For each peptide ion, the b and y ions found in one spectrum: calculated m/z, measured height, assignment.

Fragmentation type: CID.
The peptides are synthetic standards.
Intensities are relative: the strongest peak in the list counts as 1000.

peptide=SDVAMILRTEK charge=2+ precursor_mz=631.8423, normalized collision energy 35
530.813 <1000> (y9^2+)
759.472 <484> (y6)
890.513 <433> (y7)
617.296 <363> (b6)
646.388 <355> (y5)
961.550 <257> (y8)
533.304 <253> (y4)
481.279 <249> (y8^2+)
1116.572 <214> (b10)
588.326 <173> (y10^2+)
302.135 <160> (b3)
504.212 <159> (b5)
987.529 <150> (b9)
886.482 <149> (b8)
373.172 <142> (b4)
445.760 <117> (y7^2+)
730.380 <93> (b7)
377.203 <68> (y3)
558.790 <65> (b10^2+)
494.268 <37> (b9^2+)
1060.618 <25> (y9)
276.155 <23> (y2)
203.066 <20> (b2)
380.240 <17> (y6^2+)
1175.645 <2> (y10)

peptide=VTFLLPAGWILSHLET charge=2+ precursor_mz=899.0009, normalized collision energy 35
1223.642 <1000> (y11)
1336.726 <349> (y12)
839.472 <303> (b15^2+)
1055.552 <201> (y9)
699.367 <134> (y6)
812.451 <132> (y7)
774.951 <130> (b14^2+)
799.471 <124> (b8)
1098.635 <122> (b10)
1211.719 <111> (b11)
985.551 <108> (b9)
1548.894 <92> (b14)
718.408 <91> (b13^2+)
998.531 <88> (y8)
1126.589 <71> (y10)
1449.810 <66> (y13)
742.450 <62> (b7)
725.409 <62> (y13^2+)
499.769 <51> (y8^2+)
1435.810 <45> (b13)
798.943 <37> (y14^2+)
1298.751 <33> (b12)
1596.878 <15> (y14)
1677.936 <4> (b15)
563.798 <1> (y10^2+)
1697.926 <1> (y15)
249.108 <1> (y2)

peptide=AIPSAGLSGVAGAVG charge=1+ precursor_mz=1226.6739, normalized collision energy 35
1151.642 <1000> (b14)
1042.553 <628> (y13)
1052.573 <434> (b13)
853.478 <131> (b10)
924.515 <116> (b11)
981.536 <67> (b12)
697.388 <18> (b8)
617.325 <18> (y8)
787.431 <14> (y10)
754.409 <14> (b9)
858.468 <13> (y11)
610.356 <11> (b7)
945.500 <6> (y12)
730.409 <5> (y9)
497.272 <4> (b6)
530.293 <3> (y7)
440.250 <2> (b5)
1155.637 <2> (y14)
473.272 <1> (y6)
369.213 <1> (b4)
374.203 <1> (y5)

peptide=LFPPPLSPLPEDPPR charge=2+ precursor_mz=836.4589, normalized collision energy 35
706.383 <1000> (y13^2+)
369.224 <104> (y3)
1303.693 <36> (b12)
609.330 <19> (y11^2+)
920.484 <14> (y8)
1314.705 <12> (y12)
358.213 <11> (b3)
752.434 <10> (b7)
657.856 <10> (y12^2+)
665.402 <9> (b6)
710.347 <8> (y6)
1217.652 <8> (y11)
779.917 <8> (y14^2+)
1411.758 <7> (y13)
1007.516 <5> (y9)
552.318 <5> (b5)
962.571 <4> (b9)
849.487 <4> (b8)
455.265 <2> (b4)
484.251 <2> (y4)
261.160 <2> (b2)
504.261 <2> (y9^2+)
823.431 <2> (y7)
1497.799 <1> (b14)
272.172 <1> (y2)
1120.600 <1> (y10)
1059.624 <1> (b10)
560.803 <1> (y10^2+)
412.219 <1> (y7^2+)
613.294 <1> (y5)
1188.666 <1> (b11)
1400.746 <1> (b13)

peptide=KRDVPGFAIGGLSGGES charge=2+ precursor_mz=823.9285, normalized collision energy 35
771.407 <1000> (b16^2+)
984.562 <564> (b9)
1148.558 <541> (y13)
499.299 <411> (b4)
800.441 <242> (b7)
871.478 <242> (b8)
663.294 <218> (y8)
1211.690 <182> (b12)
400.230 <167> (b3)
776.378 <164> (y9)
1041.584 <136> (b10)
706.886 <133> (b15^2+)
606.273 <130> (y7)
606.348 <130> (b12^2+)
1247.627 <115> (y14)
678.375 <104> (b14^2+)
649.864 <81> (b13^2+)
436.167 <79> (y5)
436.243 <79> (b8^2+)
1098.605 <78> (b11)
653.373 <69> (b6)
847.416 <61> (y10)
759.881 <57> (y16^2+)
596.352 <57> (b5)
549.251 <46> (y6)
994.484 <40> (y11)
1518.755 <32> (y16)
1298.722 <31> (b13)
285.203 <31> (b2)
1051.505 <22> (y12)
349.135 <15> (y4)
1362.654 <13> (y15)
521.296 <11> (b10^2+)
1412.765 <9> (b15)
292.114 <6> (y3)
1355.743 <4> (b14)
235.092 <4> (y2)
1541.807 <1> (b16)

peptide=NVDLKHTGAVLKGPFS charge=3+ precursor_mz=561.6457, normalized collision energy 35
735.409 <1000> (y14^2+)
648.372 <228> (y6)
789.444 <214> (b15^2+)
535.287 <141> (y5)
518.283 <137> (b10^2+)
677.896 <112> (y13^2+)
747.440 <89> (y7)
875.499 <72> (y9)
214.119 <72> (b2)
707.383 <70> (b6)
638.872 <70> (b12^2+)
468.749 <55> (b9^2+)
407.193 <55> (y4)
488.777 <54> (y10^2+)
621.354 <53> (y12^2+)
667.383 <50> (b13^2+)
329.146 <46> (b3)
818.477 <45> (y8)
404.719 <45> (b7^2+)
433.230 <39> (b8^2+)
350.171 <36> (y3)
574.825 <33> (b11^2+)
442.230 <33> (b4)
715.909 <30> (b14^2+)
976.546 <30> (y10)
374.224 <30> (y7^2+)
438.253 <26> (y9^2+)
936.490 <18> (b9)
1113.605 <16> (y11)
253.118 <16> (y2)
409.742 <11> (y8^2+)
354.195 <10> (b6^2+)
268.147 <10> (y5^2+)
570.325 <10> (b5)
808.431 <9> (b7)
1035.558 <6> (b10)
865.453 <5> (b8)
1148.642 <2> (b11)

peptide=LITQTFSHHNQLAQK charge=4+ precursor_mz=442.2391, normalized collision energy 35
513.927 <1000> (y13^3+)
551.622 <94> (y14^3+)
655.834 <69> (y11^2+)
227.175 <59> (b2)
531.776 <26> (y9^2+)
459.293 <23> (y4)
605.310 <18> (y10^2+)
346.208 <16> (y3)
230.150 <14> (y4^2+)
488.260 <13> (y8^2+)
474.249 <11> (b12^3+)
480.244 <8> (y12^3+)
419.730 <6> (y7^2+)
719.863 <6> (y12^2+)
533.277 <5> (b9^2+)
540.615 <5> (b14^3+)
351.201 <5> (y6^2+)
654.328 <4> (b11^2+)
557.329 <4> (b5)
403.876 <4> (y10^3+)
710.870 <4> (b12^2+)
746.389 <4> (b13^2+)
354.853 <3> (y9^3+)
590.299 <3> (b10^2+)
147.113 <2> (y1)
701.394 <2> (y6)
328.223 <2> (b3)
355.854 <2> (b9^3+)
456.282 <2> (b4)
587.351 <2> (y5)
436.555 <2> (b11^3+)
770.387 <2> (y13^2+)
275.171 <1> (y2)
838.453 <1> (y7)
704.398 <1> (b6)
280.156 <1> (y7^3+)
294.179 <1> (y5^2+)

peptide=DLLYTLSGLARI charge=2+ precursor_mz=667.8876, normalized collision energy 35
602.340 <1000> (b11^2+)
529.346 <994> (y5)
616.378 <618> (y6)
806.429 <564> (b7)
993.573 <395> (y9)
830.509 <386> (y8)
553.832 <295> (y10^2+)
719.397 <252> (b6)
342.202 <225> (b3)
729.462 <224> (y7)
505.266 <150> (b4)
606.313 <146> (b5)
359.240 <130> (y3)
976.535 <123> (b9)
229.118 <110> (b2)
1047.572 <95> (b10)
288.203 <88> (y2)
863.451 <75> (b8)
472.324 <61> (y4)
1106.657 <52> (y10)
497.290 <43> (y9^2+)
1203.673 <33> (b11)
610.374 <32> (y11^2+)
415.758 <4> (y8^2+)
365.235 <2> (y7^2+)

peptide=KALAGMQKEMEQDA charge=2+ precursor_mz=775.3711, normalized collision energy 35
730.847 <1000> (b13^2+)
673.334 <257> (b12^2+)
1217.602 <210> (b11)
1088.559 <154> (b10)
722.266 <146> (y6)
1166.482 <143> (y10)
700.381 <114> (b7)
572.323 <111> (b6)
1237.519 <93> (y11)
828.476 <91> (b8)
384.261 <77> (b4)
957.519 <71> (b9)
850.361 <70> (y7)
1350.603 <57> (y12)
609.305 <54> (b11^2+)
1421.640 <53> (y13)
978.420 <47> (y8)
1109.460 <39> (y9)
593.224 <36> (y5)
333.140 <36> (y3)
441.282 <29> (b5)
711.324 <25> (y13^2+)
313.223 <24> (b3)
462.183 <17> (y4)
675.805 <17> (y12^2+)
619.263 <14> (y11^2+)
544.783 <11> (b10^2+)
555.234 <10> (y9^2+)
1345.660 <6> (b12)
489.713 <5> (y8^2+)